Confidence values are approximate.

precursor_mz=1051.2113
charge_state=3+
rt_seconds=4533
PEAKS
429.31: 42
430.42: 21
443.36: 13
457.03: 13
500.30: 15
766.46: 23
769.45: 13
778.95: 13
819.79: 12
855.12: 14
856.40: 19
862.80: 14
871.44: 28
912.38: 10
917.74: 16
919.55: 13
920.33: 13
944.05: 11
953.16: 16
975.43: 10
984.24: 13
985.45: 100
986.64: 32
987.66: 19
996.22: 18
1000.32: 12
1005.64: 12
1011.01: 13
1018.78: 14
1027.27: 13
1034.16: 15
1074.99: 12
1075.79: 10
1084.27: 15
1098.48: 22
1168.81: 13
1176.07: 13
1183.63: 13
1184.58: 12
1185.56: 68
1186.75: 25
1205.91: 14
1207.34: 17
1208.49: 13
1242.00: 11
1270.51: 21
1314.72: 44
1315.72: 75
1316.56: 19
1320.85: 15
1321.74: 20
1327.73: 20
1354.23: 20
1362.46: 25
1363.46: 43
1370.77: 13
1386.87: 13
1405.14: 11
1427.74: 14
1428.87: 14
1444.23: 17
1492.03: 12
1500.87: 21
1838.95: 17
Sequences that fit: {"VLDELTLSK[+6.0201]SDLEM[+15.9949]QIESLNEELAYLK[+6.0201]": "highly likely"}
Mods: a heavy SILAC label on K9, oxidation on M14 and a heavy SILAC label on K27
Precursor error: -5.6 ppm
Cleavages seen: 12 of 26
Organism: Mus musculus
Identified fragments: 429.31: y3, 500.30: y4, 985.45: y8, 1098.48: y9, 1185.56: y10, 1314.72: y11, 1427.74: y12, 457.03: b4, 1005.64: b9, 1320.85: b12, 862.80: b15^2, 919.55: b16^2, 984.24: b17^2, 1084.27: b19^2, 1205.91: b21^2, 1270.51: b22^2, 1362.46: b24^2, 766.46: b7-18, 1074.99: b19-18^2, 871.44: y7 or b8, 986.64: y8 iso1, 1186.75: y10 iso1, 1428.87: y12 iso1

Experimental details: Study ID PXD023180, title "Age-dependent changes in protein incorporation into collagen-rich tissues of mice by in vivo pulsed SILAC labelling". The sample under study is from Mus musculus. Male mice were fed a heavy-lysine SILAC diet for 3-week pulses at different ages (weaning to 7 weeks, with or without a 3-week light chase; 12–15 weeks; 42–45 weeks). The study measured new protein incorporation into cartilage, bone, skin and plasma to follow proteome turnover during skeletal growth and ageing. The sample: treatment: pulsed SILAC heavy lysine diet. The digestion used trypsin. Fragmentation mode: CID. The fragment scans are low resolution (about ±0.5 m/z).